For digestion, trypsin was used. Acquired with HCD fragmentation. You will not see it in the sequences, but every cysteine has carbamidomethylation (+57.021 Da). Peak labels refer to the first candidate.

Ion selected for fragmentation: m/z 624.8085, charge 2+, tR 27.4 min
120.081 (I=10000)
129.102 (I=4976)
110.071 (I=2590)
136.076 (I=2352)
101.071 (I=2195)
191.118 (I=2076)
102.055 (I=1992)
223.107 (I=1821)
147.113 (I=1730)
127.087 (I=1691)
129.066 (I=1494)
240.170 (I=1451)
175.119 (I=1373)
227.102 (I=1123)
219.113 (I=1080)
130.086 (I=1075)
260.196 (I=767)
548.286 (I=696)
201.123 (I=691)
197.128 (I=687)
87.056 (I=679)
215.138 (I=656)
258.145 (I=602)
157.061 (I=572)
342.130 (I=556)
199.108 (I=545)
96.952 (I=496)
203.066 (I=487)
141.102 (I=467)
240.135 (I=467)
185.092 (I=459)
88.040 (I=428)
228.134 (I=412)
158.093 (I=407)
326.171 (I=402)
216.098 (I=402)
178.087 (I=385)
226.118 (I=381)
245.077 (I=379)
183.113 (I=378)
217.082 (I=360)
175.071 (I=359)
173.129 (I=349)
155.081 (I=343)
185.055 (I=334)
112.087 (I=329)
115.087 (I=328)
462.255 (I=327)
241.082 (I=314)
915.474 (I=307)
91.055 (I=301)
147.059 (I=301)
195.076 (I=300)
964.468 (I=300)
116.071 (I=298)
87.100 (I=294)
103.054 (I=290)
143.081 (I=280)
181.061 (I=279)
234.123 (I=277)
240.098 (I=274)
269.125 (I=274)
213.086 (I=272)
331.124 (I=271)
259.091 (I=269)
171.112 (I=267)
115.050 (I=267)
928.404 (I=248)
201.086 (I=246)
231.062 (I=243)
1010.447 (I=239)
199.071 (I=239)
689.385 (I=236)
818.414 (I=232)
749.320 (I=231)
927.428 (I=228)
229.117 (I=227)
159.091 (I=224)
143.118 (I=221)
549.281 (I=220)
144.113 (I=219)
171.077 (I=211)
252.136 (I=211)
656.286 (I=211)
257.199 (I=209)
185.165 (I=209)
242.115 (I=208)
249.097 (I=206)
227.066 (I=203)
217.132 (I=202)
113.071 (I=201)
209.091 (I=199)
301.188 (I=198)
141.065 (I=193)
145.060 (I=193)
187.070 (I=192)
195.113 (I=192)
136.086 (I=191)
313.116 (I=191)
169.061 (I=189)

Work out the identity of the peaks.
147.113 y1; 260.196 y2; 462.255 y4; 689.385 y6; 818.414 y7; 915.474 y8; 219.113 b2; 129.102 y1-H2O; 130.086 y1-NH3; 191.118 a2; 313.116 int QSD-H2O; 326.171 int PEV; 331.124 int QSD; 342.130 int DPE; 656.286 int PEVQSD; 88.040 immonium D; 101.071 immonium Q; 102.055 immonium E; 120.081 immonium F

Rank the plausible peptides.
#1 FADPEVQSDLK, probability 99%